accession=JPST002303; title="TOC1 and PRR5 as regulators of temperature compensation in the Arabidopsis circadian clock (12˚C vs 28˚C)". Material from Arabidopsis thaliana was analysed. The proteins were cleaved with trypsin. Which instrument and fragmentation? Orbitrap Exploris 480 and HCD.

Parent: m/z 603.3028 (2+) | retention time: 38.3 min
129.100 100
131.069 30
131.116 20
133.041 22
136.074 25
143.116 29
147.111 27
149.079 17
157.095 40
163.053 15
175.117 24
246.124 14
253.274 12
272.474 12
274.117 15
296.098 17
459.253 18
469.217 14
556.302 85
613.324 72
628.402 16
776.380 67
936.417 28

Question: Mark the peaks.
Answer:
129.10 → a2
556.30 → y6
613.32 → y7
776.38 → y8
157.10 → b2
936.42 → y9
147.11 → y1
136.07 → immonium Y
133.04 → immonium C(cam)
459.25 → y5
274.12 → internal LC(+57.02)
246.12 → internal LC(+57.02)-CO

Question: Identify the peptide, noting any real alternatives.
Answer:
1. GVLC(+57.02)YGPPGTGK [almost certain, 99%]

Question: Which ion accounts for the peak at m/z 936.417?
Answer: mz=936.417; ion=y9; description=the last 9 residues (CYGPPGTGK), charge 1+

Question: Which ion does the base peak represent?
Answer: The ion observed at m/z 129.100 is a2. It represents the first 2 residues (GV), charge 1+, minus CO.

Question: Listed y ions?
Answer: y1, y5, y6, y7, y8 and y9.

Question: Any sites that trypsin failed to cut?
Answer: No site was missed.